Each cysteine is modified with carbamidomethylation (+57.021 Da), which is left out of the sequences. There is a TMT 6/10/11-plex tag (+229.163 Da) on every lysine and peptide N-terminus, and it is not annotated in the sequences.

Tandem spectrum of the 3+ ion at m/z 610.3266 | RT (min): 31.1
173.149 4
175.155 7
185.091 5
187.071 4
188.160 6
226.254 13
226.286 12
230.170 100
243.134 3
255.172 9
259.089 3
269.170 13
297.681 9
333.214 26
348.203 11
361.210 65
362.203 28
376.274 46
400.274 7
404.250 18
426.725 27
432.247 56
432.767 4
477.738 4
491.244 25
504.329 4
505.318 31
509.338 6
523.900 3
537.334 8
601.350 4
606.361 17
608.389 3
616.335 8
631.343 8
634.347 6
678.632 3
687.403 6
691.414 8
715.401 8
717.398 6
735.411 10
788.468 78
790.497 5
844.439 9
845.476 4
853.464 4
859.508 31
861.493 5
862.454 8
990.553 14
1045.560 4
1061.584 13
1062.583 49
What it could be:
1. LGHGEEELETEK [0.99]
Mods: only the fixed ones
Error: -2.2 ppm
Explained intensity: 38%
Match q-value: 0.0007
Species: Homo sapiens
Neutral mass: 1827.958 Da
Order not shown by the fragments: L1-G2
Fragment matches:
230.170 → tag ion
269.170 → b3++
297.681 → b4++
362.203 → b5++
376.274 → y1+
400.274 → b2+
426.725 → b6++
491.244 → b7++
505.318 → y2+
509.338 → a3+
537.334 → b3+
606.361 → y3+
717.398 → y4-H2O+
735.411 → y4+

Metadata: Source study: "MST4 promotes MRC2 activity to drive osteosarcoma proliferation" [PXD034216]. Species sampled: Homo sapiens. Recorded for this sample: strain: SaOS-2; material: osteosarcoma cells; tmt mix: MST4 overexpression and empty vector control, three replicates each. Protease used: trypsin. Fragmentation was carried out by HCD, with Orbitrap Fusion as the instrument.